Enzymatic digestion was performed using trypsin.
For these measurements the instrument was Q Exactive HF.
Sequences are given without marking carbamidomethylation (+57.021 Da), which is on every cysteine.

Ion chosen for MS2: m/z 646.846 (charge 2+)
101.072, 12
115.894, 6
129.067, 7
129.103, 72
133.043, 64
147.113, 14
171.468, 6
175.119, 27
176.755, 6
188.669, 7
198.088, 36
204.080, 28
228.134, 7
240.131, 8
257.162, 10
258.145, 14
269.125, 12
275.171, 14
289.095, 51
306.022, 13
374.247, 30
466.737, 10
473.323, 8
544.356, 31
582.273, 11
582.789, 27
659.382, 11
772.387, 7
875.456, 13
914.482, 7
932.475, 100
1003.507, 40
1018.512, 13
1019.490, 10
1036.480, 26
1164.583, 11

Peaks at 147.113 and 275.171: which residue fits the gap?
Delta = 128.058; match: glutamine (Q) (residue mass 128.059).

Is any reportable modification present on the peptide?
No reportable modification.

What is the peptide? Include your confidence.
KKEEQEFVQK
Probability correct: 0.98
Alternatives: none in contention

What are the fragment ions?
129.103 -> y1-H2O, 374.247 -> y3, 582.789 -> y9++, 1036.480 -> y8, 258.145 -> y2-NH3, 147.113 -> y1, 275.171 -> y2, 1018.512 -> b8, 101.072 -> imm(Q), 1164.583 -> y9, 257.162 -> y2-H2O, 772.387 -> b6

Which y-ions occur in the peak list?
y1, y2, y3, y8 and y9.

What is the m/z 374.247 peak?
The m/z 374.247 peak is y3, meaning the last 3 residues (VQK), charge 1+.

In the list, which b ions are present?
b6 and b8.